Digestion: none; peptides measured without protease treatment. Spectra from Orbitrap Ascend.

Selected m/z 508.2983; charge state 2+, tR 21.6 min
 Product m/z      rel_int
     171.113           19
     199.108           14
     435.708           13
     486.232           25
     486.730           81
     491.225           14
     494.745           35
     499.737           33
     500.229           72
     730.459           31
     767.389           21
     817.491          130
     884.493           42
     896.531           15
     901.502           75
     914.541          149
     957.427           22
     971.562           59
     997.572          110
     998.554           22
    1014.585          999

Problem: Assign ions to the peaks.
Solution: 730.46 is y6 | 817.49 is y7 | 914.54 is y8 | 199.11 is b2 | 884.49 is b8 | 896.53 is y8-H2O | 171.11 is a2

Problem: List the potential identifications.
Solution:
  TPSSVRKQL (99%)

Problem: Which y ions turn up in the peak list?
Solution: y6, y7 and y8.